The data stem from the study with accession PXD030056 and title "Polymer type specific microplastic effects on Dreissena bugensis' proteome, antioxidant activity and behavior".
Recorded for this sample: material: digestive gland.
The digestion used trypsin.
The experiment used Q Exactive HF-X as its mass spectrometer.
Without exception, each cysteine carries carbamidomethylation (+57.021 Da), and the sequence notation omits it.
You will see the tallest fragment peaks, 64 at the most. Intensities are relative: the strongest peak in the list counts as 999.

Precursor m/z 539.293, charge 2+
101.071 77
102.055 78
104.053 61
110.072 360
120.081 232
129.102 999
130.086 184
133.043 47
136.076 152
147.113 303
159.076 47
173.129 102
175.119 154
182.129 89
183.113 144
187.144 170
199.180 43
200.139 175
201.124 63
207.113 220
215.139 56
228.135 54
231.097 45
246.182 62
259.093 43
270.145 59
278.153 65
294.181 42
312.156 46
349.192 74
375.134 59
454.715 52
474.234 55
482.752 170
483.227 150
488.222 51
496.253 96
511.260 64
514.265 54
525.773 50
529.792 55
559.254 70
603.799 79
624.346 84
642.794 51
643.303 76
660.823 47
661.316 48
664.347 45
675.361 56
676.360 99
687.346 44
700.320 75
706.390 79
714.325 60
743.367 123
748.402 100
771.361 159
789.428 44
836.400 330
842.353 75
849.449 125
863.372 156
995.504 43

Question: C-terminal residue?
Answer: K = lysine.

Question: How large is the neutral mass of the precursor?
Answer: 1076.571 Da, where the mass equals 2 times (m/z − 1.00728).

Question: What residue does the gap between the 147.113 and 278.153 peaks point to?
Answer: Gap: 131.040 | Match: methionine (M) | Residue mass: 131.040

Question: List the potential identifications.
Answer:
  IKGDMALAMK - 0.99

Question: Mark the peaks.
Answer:
104.053: Imm-M
129.102: y(1)-H2O
130.086: y(1)-NH3
147.113: y(1)
278.153: y(2)
349.192: y(3)
474.234: y(9)-NH3++
482.752: y(9)++
664.347: y(6)
836.400: y(8)